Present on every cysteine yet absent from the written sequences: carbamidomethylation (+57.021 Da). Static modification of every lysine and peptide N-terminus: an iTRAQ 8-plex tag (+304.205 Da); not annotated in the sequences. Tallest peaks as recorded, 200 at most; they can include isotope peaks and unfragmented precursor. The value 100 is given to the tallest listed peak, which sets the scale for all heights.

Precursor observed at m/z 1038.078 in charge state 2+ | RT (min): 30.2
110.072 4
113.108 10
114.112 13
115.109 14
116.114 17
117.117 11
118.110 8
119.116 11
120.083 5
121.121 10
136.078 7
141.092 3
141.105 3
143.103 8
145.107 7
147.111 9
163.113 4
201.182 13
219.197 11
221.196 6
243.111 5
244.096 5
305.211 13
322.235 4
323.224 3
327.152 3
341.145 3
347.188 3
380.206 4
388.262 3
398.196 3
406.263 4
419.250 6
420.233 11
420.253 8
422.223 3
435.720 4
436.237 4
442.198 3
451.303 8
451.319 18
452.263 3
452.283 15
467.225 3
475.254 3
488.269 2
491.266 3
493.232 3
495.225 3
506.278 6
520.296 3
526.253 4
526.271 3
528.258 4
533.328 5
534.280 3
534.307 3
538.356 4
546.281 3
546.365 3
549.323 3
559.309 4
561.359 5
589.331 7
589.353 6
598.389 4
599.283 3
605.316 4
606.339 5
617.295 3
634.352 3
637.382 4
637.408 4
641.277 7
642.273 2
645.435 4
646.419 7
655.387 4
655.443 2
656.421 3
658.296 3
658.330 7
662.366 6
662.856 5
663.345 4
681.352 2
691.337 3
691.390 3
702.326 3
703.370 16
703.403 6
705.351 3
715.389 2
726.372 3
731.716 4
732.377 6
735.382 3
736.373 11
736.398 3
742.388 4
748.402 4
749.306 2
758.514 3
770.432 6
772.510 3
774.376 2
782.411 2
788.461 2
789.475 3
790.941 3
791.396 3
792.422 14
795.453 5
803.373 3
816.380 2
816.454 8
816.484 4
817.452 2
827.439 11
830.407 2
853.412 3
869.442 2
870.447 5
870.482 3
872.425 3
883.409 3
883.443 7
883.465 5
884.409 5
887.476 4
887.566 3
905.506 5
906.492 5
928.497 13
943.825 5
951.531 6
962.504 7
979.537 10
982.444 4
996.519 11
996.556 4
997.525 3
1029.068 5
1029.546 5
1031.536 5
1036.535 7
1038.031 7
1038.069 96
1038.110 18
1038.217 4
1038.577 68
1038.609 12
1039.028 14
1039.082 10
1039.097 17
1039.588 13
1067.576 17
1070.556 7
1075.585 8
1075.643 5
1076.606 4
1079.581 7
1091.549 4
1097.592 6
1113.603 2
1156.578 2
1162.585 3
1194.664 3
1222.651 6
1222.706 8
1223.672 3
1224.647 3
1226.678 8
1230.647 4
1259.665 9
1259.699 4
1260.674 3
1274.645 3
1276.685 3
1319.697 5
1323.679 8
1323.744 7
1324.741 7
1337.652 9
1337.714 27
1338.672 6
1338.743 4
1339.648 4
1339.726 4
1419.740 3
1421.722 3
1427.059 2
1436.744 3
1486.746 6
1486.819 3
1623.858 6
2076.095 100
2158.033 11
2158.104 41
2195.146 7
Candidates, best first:
1) FHNIYGPFGTWK: 99%
Modified residues: only the fixed ones | Elemental formula: C87[13C]14H143N23[15N]2O22 | Bonds covered: 10 of 11 | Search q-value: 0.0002 | Measured neutral mass: 2074.141 Da | Order not fixed by the main ion series: P7-F8
What each peak is: 1038.069: prec++, 1038.577: prec++ isotope, 1337.714: b9+, 451.319: y1+, 116.114: tag reporter, 703.370: b3+, 452.283: b1+, 115.109: tag reporter, 305.211: whole tag, 114.112: tag reporter, 1039.588: prec++ 3rd isotope, 117.117: tag reporter, 119.116: tag reporter, 113.108: tag reporter, 979.537: b5+, 1039.082: prec++ 2nd isotope, 121.121: tag reporter, 1259.665: y8+, 816.454: b4+, 118.110: tag reporter, 136.078: imm Y, 1079.581: y7-NH3+, 962.504: b5-NH3+, 589.331: b2+, 1623.858: y11+, 951.531: a5+, 1029.546: prec-NH3++, 795.453: y4+, 1319.697: b9-H2O+, 1029.068: prec-H2O++, 110.072: imm H, 637.408: y2+, 528.258: HNIY internal, 1260.674: y8+ isotope, 1486.819: y10+, 1421.722: b10-NH3+, 520.296: y6++, 735.382: y10-NH3++, 817.452: b4+ isotope

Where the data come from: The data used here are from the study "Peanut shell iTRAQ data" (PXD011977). The sample was obtained from Arachis hypogaea. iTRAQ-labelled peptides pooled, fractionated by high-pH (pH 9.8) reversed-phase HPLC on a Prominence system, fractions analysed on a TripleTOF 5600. Recorded for this sample: run type: fraction series; material: shell; extract: high-pH reversed-phase peptide fraction; itraq channels: mixed treatment conditions. The protease used was trypsin. Data acquired on TripleTOF 5600.